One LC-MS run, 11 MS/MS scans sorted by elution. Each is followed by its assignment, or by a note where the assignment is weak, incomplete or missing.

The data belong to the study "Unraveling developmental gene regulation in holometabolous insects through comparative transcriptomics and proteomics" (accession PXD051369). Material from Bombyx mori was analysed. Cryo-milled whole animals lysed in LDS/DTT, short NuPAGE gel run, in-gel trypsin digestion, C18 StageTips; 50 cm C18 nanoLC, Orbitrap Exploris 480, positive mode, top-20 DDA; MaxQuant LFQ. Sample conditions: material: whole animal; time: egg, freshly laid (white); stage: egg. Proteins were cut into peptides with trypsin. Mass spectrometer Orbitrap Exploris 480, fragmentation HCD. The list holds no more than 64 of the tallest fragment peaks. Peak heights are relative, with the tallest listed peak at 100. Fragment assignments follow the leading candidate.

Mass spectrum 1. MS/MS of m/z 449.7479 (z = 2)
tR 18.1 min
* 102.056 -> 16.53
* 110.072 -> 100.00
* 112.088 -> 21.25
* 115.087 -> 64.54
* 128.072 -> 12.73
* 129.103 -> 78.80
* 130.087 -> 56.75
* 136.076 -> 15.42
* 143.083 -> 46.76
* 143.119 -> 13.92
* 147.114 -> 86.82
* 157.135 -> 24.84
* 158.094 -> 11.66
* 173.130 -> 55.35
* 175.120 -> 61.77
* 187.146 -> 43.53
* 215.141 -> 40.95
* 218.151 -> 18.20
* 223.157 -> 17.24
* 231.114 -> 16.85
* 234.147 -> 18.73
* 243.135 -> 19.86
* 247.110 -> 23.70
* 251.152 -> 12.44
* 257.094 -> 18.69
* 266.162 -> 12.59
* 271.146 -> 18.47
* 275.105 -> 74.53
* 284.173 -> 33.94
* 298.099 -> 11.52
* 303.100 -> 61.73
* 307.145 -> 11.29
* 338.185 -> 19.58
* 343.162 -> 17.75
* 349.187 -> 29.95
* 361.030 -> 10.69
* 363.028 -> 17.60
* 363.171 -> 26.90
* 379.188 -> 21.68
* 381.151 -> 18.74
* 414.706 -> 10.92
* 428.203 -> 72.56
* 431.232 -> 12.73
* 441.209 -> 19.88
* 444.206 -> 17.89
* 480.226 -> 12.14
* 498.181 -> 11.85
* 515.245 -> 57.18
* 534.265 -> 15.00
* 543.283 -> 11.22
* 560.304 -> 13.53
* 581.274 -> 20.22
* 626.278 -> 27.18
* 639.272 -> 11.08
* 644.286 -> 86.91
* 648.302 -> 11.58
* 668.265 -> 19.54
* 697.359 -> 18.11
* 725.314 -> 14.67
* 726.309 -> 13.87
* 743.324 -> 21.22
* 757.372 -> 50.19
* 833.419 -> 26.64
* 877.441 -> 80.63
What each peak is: {"147.114": "y1", "218.151": "y2", "560.304": "y5", "349.187": "y6 2+", "338.185": "b3", "581.274": "b5", "129.103": "y1-H2O", "130.087": "y1-NH3", "543.283": "y5-NH3", "173.130": "a2", "343.162": "internal QDV", "480.226": "internal HQDV", "110.072": "immonium H"}
Potential peptides:
- SLHQDVAK as its M+1 isotope - 0.98
Protein match: DNA/RNA non-specific endonuclease domain-containing protein (A0A8R1WHH6)
Measured neutral mass: 897.481 Da (M+1 peak)

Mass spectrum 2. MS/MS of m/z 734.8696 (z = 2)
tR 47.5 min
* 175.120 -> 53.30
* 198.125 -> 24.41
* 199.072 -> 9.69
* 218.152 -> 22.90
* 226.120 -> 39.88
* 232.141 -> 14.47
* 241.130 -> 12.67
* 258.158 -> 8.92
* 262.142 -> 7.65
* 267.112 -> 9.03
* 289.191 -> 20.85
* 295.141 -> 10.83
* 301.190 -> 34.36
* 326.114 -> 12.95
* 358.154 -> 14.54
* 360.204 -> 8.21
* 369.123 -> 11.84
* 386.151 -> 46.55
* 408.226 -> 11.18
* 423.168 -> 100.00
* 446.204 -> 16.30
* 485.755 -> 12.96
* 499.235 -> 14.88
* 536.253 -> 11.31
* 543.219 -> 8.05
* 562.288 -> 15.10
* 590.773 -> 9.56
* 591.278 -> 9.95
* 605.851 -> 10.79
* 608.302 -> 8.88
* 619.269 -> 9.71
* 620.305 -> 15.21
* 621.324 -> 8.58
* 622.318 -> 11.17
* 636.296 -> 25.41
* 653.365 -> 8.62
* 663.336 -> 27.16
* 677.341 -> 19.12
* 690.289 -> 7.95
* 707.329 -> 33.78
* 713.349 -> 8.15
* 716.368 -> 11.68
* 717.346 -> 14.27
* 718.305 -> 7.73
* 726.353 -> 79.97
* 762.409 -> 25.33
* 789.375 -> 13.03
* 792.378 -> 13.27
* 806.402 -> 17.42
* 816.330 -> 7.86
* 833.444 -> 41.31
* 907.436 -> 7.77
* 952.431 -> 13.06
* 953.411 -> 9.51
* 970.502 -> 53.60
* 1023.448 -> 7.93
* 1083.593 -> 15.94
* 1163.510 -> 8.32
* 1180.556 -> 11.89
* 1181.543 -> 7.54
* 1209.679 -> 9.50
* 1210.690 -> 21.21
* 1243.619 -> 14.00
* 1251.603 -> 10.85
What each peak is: {"218.152": "y2", "289.191": "y3", "562.288": "y6", "663.336": "y7", "762.409": "y8", "833.444": "y9", "970.502": "y10", "485.755": "y10 2+", "1083.593": "y11", "1243.619": "y12", "622.318": "y12 2+", "226.120": "b2", "386.151": "b3", "499.235": "b4", "636.296": "b5", "707.329": "b6", "806.402": "b7", "1180.556": "b11", "590.773": "b11 2+", "1251.603": "b12", "408.226": "y9-H2O 2+", "369.123": "b3-NH3", "619.269": "b5-NH3", "789.375": "b7-NH3", "1163.510": "b11-NH3", "198.125": "a2", "358.154": "a3", "608.302": "a5", "726.353": "p-NH3 2+", "591.278": "b11 2+ isotope"}
Potential peptides:
- [Delta:H(2)C(2)]-QAC[Carbamidomethyl]IHAVTGTDAAK - 0.85
- anything else - 0.15
Measured neutral mass: 1467.725 Da

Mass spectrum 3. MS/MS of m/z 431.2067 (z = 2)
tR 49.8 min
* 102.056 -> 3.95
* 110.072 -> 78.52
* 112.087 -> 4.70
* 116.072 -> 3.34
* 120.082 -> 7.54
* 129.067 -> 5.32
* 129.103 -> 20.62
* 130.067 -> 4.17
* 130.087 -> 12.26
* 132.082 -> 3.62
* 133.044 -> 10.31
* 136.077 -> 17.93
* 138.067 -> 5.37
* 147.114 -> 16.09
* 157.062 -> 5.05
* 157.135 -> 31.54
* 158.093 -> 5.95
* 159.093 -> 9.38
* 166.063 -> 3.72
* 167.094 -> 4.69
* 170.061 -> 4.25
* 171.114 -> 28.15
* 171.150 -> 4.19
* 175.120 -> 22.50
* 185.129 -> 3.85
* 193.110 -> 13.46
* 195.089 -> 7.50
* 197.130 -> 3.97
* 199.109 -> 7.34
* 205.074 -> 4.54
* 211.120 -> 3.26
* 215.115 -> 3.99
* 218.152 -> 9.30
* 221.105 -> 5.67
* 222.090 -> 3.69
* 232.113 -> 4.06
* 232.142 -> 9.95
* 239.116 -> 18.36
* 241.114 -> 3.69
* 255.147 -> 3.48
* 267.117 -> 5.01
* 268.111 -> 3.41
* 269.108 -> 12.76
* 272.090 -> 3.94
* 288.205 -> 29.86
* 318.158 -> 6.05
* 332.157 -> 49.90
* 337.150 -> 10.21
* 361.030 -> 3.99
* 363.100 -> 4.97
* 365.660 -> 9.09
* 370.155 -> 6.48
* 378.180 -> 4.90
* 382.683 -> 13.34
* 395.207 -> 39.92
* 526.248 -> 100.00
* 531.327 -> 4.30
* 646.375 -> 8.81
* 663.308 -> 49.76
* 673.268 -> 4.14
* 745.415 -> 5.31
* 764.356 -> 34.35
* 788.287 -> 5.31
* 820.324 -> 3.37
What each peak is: {"175.120": "y1", "232.142": "y2", "395.207": "y3", "526.248": "y4", "663.308": "y5", "332.157": "y5 2+", "764.356": "y6", "382.683": "y6 2+", "199.109": "b2", "158.093": "y1-NH3", "215.115": "y2-NH3", "378.180": "y3-NH3", "318.158": "b3-H2O", "171.114": "a2", "211.120": "internal TH-CO", "221.105": "internal TH-H2O", "239.116": "internal TH", "241.114": "internal HM-CO", "269.108": "internal HM", "370.155": "internal THM", "110.072": "immonium H", "112.087": "immonium R-NH3", "136.077": "immonium Y"}
Potential peptides:
- PTHMYGR - 0.99
Measured neutral mass: 860.399 Da

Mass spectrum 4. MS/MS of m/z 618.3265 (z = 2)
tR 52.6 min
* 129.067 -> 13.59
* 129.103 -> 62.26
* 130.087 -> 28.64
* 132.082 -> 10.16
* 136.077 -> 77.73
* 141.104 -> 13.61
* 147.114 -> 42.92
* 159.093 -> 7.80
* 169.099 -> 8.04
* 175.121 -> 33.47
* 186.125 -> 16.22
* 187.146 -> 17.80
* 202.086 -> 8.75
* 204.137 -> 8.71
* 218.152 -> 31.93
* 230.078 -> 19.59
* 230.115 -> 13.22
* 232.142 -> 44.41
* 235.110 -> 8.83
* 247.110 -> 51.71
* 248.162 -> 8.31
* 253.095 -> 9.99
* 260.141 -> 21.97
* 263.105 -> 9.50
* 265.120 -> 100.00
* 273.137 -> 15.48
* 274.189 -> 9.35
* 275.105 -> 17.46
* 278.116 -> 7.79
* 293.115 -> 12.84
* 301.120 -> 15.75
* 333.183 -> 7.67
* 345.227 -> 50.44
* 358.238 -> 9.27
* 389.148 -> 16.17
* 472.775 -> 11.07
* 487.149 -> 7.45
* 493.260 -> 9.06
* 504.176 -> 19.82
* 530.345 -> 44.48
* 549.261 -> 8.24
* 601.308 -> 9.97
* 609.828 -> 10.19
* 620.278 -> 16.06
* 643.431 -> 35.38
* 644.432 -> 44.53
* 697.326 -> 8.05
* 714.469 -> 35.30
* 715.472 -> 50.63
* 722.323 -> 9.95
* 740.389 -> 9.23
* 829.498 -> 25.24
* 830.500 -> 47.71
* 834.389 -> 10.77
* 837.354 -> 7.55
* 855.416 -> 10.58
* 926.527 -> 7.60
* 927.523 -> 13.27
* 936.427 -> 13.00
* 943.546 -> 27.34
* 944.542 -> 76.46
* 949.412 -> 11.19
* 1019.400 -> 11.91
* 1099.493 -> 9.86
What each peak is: {"175.121": "y1", "232.142": "y2", "345.227": "y3", "530.345": "y4", "643.431": "y5", "714.469": "y6", "829.498": "y7", "943.546": "y8", "293.115": "b2", "275.105": "b2-H2O", "389.148": "b3-H2O", "504.176": "b4-H2O", "265.120": "a2", "136.077": "immonium Y"}
Potential peptides:
- EYNDALK[Carbamidomethyl]LGR - 0.75
- anything else - 0.25
Measured neutral mass: 1234.638 Da

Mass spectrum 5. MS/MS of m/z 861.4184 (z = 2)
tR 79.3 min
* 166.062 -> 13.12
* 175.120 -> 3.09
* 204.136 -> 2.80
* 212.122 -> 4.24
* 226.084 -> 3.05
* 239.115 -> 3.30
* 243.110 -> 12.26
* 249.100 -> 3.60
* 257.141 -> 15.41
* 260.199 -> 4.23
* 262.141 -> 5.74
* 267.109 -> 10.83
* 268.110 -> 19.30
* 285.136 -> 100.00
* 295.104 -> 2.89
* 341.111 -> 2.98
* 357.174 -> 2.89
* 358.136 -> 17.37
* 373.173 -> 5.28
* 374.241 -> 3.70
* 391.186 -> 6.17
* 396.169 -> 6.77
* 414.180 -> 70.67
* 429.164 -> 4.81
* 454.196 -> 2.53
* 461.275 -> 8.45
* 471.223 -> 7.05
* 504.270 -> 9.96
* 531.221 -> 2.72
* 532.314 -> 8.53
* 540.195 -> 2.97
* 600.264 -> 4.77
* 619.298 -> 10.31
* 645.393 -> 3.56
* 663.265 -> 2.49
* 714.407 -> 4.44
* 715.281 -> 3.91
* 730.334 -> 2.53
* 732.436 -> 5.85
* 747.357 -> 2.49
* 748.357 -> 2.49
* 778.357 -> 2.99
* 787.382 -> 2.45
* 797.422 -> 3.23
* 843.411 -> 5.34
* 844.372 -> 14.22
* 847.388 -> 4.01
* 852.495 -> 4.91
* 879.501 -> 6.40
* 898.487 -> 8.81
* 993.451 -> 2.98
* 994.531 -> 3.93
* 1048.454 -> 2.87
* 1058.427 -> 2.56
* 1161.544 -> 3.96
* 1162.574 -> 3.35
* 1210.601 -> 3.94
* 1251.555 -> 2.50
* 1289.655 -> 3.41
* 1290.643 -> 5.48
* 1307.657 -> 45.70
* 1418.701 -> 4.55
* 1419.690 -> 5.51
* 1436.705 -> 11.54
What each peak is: {"260.199": "y2", "374.241": "y3", "461.275": "y4", "532.314": "y5", "645.393": "y6", "732.436": "y7", "879.501": "y8", "994.531": "y9", "1210.601": "y11", "1307.657": "y12", "1436.705": "y13", "787.382": "y14 2+", "285.136": "b2", "414.180": "b3", "1289.655": "y12-H2O", "1290.643": "y12-NH3", "1418.701": "y13-H2O", "1419.690": "y13-NH3", "396.169": "b3-H2O", "1058.427": "b9-H2O", "257.141": "a2", "239.115": "internal HE-CO", "249.100": "internal HE-H2O", "267.109": "internal HE", "429.164": "internal PSED", "663.265": "internal PSEDFS"}
Potential peptides:
- FHEPSEDFSLASNIK as its M+1 isotope - 0.99
Protein match: 3-hydroxyisobutyryl-CoA hydrolase, mitochondrial (A0A8R2QV38)
Measured neutral mass: 1720.822 Da (M+1 peak)

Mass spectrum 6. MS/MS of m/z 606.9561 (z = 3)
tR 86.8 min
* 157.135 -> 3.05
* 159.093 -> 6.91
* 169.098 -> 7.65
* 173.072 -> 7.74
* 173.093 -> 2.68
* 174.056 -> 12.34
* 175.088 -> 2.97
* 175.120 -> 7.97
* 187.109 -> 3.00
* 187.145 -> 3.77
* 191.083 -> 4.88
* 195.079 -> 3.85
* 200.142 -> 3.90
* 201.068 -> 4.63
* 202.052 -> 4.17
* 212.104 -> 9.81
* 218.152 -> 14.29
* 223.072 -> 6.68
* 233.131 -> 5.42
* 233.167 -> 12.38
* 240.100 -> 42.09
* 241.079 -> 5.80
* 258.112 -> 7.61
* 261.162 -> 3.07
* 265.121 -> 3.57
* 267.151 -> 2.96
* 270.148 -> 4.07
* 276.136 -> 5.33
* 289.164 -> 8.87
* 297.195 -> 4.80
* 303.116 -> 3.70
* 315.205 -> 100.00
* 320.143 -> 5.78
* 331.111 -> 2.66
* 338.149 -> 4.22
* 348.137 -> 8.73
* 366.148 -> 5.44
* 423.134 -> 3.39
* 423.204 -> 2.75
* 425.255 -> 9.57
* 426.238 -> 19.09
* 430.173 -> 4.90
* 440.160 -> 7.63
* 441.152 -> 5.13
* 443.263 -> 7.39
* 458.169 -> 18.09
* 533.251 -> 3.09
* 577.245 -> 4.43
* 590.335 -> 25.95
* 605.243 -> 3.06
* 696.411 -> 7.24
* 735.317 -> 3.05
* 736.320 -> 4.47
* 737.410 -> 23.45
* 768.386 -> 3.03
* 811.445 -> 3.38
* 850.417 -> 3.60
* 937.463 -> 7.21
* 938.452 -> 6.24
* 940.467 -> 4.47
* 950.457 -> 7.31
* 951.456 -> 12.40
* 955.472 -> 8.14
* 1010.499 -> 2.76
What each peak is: {"175.120": "y1", "289.164": "y2", "768.386": "y6", "1010.499": "y8", "258.112": "y4-NH3 2+", "265.121": "a2", "159.093": "immonium W"}
Potential peptides:
- YEDTWLELHVQDNR as its M+1 isotope - 0.30
- IPHSC[Carbamidomethyl]TGKNQYC[Carbamidomethyl]PTR - 0.10
- anything else - 0.60
The evidence is split between these peptides.
Measured neutral mass: 1817.846 Da (M+1 peak)

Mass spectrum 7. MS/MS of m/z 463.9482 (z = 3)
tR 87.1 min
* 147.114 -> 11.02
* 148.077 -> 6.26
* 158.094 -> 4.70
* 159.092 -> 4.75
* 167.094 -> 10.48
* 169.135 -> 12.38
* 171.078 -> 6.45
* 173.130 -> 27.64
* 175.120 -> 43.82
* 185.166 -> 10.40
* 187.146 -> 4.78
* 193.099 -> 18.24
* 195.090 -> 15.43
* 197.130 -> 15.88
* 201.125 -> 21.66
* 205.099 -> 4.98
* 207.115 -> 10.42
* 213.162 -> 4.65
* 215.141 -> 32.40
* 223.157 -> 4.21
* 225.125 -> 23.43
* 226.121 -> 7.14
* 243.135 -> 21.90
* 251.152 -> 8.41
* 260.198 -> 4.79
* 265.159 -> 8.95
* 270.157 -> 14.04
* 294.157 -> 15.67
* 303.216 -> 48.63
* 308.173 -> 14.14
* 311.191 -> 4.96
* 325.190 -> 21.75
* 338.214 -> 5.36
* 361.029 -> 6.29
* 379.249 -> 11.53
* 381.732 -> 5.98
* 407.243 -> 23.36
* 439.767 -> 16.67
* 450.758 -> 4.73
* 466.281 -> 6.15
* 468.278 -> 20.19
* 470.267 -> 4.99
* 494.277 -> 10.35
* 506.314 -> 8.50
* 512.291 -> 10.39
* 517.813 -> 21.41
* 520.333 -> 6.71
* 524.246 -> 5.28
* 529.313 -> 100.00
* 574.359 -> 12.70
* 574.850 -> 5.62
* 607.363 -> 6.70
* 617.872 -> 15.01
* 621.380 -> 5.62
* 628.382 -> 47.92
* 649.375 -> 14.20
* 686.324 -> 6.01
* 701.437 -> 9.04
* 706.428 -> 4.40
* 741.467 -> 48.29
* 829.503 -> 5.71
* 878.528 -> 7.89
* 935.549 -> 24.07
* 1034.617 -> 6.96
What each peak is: {"175.120": "y1", "303.216": "y2", "529.313": "y4", "265.159": "y4 2+", "628.382": "y5", "741.467": "y6", "878.528": "y7", "439.767": "y7 2+", "935.549": "y8", "468.278": "y8 2+", "1034.617": "y9", "517.813": "y9 2+", "574.359": "y10 2+", "617.872": "y11 2+", "243.135": "b2", "649.375": "b6", "325.190": "b6 2+", "381.732": "b7 2+", "158.094": "y1-NH3", "512.291": "y4-NH3", "225.125": "b2-H2O", "215.141": "a2", "621.380": "a6", "167.094": "internal GH-CO", "169.135": "internal VP-CO", "173.130": "internal SI-CO", "185.166": "internal IV-CO", "195.090": "internal GH", "197.130": "internal VP", "201.125": "internal SI", "213.162": "internal IV", "223.157": "internal HL-CO", "251.152": "internal HL", "294.157": "internal VGH", "308.173": "internal GHL", "407.243": "internal IVGH"}
Potential peptides:
- [Acetyl]-LSIVGHLVPEKR - 0.85
- anything else - 0.15
Measured neutral mass: 1388.823 Da

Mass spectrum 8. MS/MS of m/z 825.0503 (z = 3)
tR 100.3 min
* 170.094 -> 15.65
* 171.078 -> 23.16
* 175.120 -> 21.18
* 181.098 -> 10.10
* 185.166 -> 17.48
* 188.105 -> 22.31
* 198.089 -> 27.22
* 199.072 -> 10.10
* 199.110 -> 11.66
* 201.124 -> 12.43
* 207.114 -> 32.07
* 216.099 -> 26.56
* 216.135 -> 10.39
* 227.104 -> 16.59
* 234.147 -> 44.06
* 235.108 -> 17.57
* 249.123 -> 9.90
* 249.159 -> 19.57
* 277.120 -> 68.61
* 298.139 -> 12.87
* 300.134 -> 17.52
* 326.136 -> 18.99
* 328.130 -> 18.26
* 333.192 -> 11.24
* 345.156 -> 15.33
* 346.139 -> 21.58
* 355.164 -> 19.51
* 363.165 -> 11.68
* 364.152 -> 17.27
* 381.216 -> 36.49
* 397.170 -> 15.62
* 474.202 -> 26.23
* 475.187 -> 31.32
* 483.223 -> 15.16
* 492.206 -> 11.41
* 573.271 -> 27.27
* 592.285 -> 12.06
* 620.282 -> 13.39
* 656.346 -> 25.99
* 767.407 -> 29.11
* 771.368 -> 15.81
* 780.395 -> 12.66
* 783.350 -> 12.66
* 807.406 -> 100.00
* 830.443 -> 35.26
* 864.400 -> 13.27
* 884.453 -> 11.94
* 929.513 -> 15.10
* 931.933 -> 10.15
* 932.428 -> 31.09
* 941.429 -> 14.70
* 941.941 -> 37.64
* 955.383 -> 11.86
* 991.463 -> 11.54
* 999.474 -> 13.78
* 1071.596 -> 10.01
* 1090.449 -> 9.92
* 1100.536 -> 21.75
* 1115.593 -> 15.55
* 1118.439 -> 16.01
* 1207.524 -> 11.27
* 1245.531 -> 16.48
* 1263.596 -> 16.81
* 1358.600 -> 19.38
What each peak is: {"234.147": "y2", "381.216": "y3", "656.346": "y5", "771.368": "y6", "884.453": "y7", "999.474": "y8", "1100.536": "y9", "941.941": "y15 2+", "991.463": "y16 2+", "216.099": "b2", "363.165": "b3", "492.206": "b4", "216.135": "y2-H2O", "198.089": "b2-H2O", "199.072": "b2-NH3", "345.156": "b3-H2O", "346.139": "b3-NH3", "474.202": "b4-H2O", "475.187": "b4-NH3", "573.271": "b5-H2O", "188.105": "a2", "355.164": "internal PEQ", "364.152": "internal SFE", "483.223": "internal PEQQ", "783.350": "internal PEQQH[Oxidation]F"}
Potential peptides:
- QSFEVPEQQH[Oxidation]FTDLDFQFSK - 0.35
- QSFEVP[Oxidation]EQQHFTDLDFQFSK - 0.15
- anything else - 0.50
The fragments leave the site open.
Measured neutral mass: 2472.129 Da

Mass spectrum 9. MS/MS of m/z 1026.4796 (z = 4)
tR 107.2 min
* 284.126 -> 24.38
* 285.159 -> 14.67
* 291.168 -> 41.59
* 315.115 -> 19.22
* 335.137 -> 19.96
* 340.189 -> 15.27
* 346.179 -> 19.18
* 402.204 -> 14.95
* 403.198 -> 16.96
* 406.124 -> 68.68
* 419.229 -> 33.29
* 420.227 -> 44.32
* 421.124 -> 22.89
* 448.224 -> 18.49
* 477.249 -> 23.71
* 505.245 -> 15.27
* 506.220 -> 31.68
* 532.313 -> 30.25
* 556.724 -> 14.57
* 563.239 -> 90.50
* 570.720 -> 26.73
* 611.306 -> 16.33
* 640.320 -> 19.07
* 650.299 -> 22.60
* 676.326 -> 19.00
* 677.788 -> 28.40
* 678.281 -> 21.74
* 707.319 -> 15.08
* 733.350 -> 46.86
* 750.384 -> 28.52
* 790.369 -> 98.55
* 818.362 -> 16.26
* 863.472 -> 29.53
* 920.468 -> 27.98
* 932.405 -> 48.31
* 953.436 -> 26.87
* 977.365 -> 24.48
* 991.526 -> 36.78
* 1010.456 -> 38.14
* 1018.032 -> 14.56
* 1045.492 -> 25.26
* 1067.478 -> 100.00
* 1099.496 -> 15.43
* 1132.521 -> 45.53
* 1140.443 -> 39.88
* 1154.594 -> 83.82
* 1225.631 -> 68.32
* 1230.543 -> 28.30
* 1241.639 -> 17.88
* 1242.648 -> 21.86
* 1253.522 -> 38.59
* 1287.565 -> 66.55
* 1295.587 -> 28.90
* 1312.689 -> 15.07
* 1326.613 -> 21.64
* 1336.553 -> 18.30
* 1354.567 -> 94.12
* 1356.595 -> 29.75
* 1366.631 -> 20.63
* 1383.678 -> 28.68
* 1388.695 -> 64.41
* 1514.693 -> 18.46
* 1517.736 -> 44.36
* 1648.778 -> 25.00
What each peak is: none made
Potential peptides: unknown
Measured neutral mass: 4101.889 Da

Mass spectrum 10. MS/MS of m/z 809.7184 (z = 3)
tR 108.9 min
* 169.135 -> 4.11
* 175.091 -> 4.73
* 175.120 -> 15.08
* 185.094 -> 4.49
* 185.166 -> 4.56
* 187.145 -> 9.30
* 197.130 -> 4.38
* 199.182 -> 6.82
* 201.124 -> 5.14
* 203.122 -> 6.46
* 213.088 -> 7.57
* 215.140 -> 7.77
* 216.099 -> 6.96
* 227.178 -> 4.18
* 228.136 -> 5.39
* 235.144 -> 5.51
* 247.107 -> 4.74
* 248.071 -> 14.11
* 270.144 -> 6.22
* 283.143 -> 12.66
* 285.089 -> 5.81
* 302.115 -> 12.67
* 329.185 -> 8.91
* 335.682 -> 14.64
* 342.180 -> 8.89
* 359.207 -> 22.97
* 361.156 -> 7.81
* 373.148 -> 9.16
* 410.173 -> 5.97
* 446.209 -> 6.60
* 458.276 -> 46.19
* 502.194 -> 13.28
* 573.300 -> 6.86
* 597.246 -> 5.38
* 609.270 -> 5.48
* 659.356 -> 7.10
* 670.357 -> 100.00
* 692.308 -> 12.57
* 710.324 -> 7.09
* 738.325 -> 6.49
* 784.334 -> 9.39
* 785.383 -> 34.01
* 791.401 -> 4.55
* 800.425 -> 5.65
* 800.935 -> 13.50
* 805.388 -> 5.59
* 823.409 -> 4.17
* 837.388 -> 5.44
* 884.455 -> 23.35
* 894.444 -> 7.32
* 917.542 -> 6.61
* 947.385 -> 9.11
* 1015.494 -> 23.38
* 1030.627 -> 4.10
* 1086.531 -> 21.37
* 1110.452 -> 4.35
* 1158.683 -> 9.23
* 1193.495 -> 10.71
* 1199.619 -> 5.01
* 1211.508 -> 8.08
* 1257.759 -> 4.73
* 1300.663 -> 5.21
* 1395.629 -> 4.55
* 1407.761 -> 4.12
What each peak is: {"175.120": "y1", "359.207": "y3", "458.276": "y4", "573.300": "y5", "670.357": "y6", "335.682": "y6 2+", "785.383": "y7", "884.455": "y8", "1015.494": "y9", "1086.531": "y10", "1199.619": "y11", "1300.663": "y12", "302.115": "b2", "502.194": "b4", "342.180": "y3-NH3", "805.388": "y14-NH3 2+", "169.135": "internal VP-CO", "185.094": "internal PS", "187.145": "internal TL-CO", "197.130": "internal VP", "213.088": "internal DP", "215.140": "internal TL"}
Potential peptides:
- WDAEP[Oxidation]GQYYTLAMVDPDVPSR as its M+1 isotope - 0.90
Protein match: OV-16 antigen (A0A8R2AGK3)
Measured neutral mass: 2426.133 Da (M+1 peak)

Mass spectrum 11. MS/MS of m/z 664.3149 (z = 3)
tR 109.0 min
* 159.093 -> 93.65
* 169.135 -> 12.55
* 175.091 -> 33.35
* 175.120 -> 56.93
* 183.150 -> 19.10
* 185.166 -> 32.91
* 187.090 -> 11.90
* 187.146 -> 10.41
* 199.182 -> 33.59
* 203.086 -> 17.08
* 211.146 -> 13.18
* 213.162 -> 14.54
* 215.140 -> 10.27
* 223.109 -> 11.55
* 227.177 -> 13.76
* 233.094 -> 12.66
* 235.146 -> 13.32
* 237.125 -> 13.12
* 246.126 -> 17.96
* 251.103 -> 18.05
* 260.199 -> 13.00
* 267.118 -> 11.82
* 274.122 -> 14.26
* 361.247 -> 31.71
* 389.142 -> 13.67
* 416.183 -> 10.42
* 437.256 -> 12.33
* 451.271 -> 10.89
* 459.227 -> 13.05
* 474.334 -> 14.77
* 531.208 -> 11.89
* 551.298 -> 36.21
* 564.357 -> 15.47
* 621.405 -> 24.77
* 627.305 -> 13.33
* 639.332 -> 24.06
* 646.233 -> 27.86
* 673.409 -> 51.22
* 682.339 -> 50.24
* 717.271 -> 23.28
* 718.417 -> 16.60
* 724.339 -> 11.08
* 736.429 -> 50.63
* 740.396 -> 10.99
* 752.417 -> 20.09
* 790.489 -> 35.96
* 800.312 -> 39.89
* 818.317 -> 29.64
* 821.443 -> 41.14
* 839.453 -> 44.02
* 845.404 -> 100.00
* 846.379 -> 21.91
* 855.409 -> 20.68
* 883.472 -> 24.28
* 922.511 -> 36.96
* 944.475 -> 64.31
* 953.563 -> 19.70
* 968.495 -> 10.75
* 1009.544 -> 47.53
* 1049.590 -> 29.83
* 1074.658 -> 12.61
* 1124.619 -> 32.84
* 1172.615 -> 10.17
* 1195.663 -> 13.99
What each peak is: {"260.199": "y2", "361.247": "y3", "474.334": "y4", "621.405": "y5", "736.429": "y6", "922.511": "y7", "1009.544": "y8", "1172.615": "y9", "845.404": "y14 2+", "416.183": "b4", "531.208": "b5", "646.233": "b6", "717.271": "b7", "818.317": "b8", "718.417": "y6-H2O", "800.312": "b8-H2O", "159.093": "immonium W"}
Potential peptides:
- DGKDDDATYSWDFLTIK as its M+1 isotope - 0.99
Protein match: Uncharacterized protein (A0A8R2LV52)
Measured neutral mass: 1989.923 Da (M+1 peak)